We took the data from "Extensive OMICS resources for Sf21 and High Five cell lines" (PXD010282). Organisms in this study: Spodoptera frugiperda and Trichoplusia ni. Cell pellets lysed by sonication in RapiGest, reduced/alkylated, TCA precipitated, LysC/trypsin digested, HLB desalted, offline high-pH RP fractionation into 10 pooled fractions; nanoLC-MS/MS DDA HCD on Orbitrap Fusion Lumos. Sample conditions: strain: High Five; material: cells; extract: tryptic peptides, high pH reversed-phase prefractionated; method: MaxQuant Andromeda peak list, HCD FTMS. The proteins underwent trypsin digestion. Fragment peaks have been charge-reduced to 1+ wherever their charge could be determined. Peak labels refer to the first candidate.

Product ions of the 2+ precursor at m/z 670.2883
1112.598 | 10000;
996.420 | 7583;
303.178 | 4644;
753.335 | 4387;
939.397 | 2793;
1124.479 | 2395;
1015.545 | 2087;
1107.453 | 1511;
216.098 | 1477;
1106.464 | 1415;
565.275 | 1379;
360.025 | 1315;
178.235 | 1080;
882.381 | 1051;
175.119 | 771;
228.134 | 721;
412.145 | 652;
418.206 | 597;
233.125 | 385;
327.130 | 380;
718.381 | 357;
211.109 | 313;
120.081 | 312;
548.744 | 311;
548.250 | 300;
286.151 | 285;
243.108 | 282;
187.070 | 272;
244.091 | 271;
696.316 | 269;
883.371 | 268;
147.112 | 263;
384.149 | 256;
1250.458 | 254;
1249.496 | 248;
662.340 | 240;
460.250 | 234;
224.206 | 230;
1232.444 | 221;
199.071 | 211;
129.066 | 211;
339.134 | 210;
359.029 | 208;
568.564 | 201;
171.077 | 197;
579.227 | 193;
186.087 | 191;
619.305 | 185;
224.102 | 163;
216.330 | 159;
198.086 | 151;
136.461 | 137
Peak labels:
mz,ion
175.12,y1 +R
303.18,y2 +Q
418.21,y3 +D
565.28,y4 +F
696.32,y5 +M
753.34,y6 +G
882.38,y7 +E
939.40,y8 +G
996.42,y9 +G
1124.48,y10 +Q
216.10,b2 +TN
286.15,y2-NH3
548.25,y4-NH3
1106.46,y10-H2O
1107.45,y10-NH3
198.09,b2-H2O
199.07,b2-NH3
327.13,b3-NH3
384.15,b4-NH3
186.09,int(QG)
187.07,int(GE)
243.11,int(NQ)
244.09,int(DQ)
120.08,immonium F
Top hit: TNQGGEGMFDQR (confident)
PTMs: none; Calculated monoisotopic mass: 1338.5623 Da; Bonds covered: 10 of 11; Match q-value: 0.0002; Taxon: Trichoplusia ni; Residues the ladder does not order: T1-N2